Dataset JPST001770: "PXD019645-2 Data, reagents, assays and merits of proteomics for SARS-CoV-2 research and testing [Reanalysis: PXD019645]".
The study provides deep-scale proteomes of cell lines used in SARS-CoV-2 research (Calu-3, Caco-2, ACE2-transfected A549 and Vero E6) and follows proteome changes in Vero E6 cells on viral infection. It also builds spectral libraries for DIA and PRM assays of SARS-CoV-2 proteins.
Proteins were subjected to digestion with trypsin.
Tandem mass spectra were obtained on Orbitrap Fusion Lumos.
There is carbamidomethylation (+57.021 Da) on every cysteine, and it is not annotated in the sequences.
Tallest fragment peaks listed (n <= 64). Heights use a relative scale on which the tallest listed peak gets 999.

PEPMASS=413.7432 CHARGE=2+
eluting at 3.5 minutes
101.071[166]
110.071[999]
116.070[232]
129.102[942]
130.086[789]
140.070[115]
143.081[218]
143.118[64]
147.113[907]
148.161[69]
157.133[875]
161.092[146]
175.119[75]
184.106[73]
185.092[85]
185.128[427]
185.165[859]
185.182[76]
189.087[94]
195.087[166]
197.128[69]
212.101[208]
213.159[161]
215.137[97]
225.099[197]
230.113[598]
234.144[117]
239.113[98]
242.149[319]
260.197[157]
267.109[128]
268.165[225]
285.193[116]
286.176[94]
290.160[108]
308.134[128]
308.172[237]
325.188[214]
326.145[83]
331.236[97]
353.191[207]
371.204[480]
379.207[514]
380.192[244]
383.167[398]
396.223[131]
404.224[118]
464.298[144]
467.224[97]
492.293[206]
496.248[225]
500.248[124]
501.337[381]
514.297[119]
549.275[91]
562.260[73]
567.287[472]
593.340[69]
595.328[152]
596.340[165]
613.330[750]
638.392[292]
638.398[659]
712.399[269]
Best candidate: STHGIAIK
Certainty: 99%
Mods: none | Formula: C36H63N11O11 | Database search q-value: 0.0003 | Order taken from the database: S1-T2
Peak labels: immonium H 110.071; y1-H2O 129.102; y1-NH3 130.086; y1 147.113; a2 161.092; b2 189.087; int GIA 242.149; y2 260.197; b3-H2O 308.134; int HGI 308.172; b3 326.145; y3 331.236; int HGIA 379.207; b4 383.167; b5 496.248; y5 501.337; b6-H2O 549.275; b6 567.287; y6 638.398